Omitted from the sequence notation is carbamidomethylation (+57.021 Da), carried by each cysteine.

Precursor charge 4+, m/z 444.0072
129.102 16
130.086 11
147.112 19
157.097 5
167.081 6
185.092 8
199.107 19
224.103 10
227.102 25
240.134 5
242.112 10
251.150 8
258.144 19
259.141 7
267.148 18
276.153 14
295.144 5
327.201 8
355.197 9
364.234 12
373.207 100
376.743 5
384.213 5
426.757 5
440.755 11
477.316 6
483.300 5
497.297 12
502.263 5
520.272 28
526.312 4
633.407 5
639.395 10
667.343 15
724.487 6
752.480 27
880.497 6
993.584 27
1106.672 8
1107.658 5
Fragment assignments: 373.207 = y3 | 520.272 = y4 | 993.584 = b9 | 752.480 = b6 | 227.102 = internal-PE | 199.107 = internal-PE-CO | 147.112 = y1 | 258.144 = y2-H2O | 267.148 = internal-FF-CO | 129.102 = y1-H2O | 667.343 = y5 | 276.153 = y2 | 497.297 = b9 2+ | 364.234 = internal-LHL | 130.086 = y1-NH3 | 639.395 = b5 | 224.103 = internal-PSG-H2O | 242.112 = internal-PSG | 355.197 = y3-H2O | 1106.672 = b10 | 185.092 = internal-PS | 251.150 = internal-LH | 259.141 = b2-NH3 | 477.316 = internal-LHLI | 167.081 = internal-PS-H2O | 724.487 = a6 | 157.097 = internal-PS-CO | 376.743 = b6 2+ | 295.144 = internal-FF | 502.263 = y4-H2O | 526.312 = b4
Top candidate: FKLHLIPSGIFFPEK
Estimated confidence: confident
Modified residues: none | Calculated mass: 1772.0025 Da | Error: -1.6 ppm | Backbone bonds with an ion: 9 of 14 | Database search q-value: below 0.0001 | Protein match: Adenylosuccinate synthetase (purA, Q8DW14) | Location: 50-64 | Observed mass: 1772.000 Da | Residues the ladder does not order: F1-H4, P7-G9

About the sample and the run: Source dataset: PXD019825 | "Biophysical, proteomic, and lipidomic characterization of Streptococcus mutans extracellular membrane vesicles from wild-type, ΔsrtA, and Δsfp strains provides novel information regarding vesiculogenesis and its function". Sample: Streptococcus mutans serotype C. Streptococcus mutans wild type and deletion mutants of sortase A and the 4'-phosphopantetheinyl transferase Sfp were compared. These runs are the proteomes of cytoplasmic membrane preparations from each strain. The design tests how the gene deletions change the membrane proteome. Conditions of this sample: material: cytoplasmic membrane; medium: Terleckyj defined medium; genotype: srtA deletion. Peptides were produced with trypsin as the protease. MS/MS acquired on Q Exactive HF.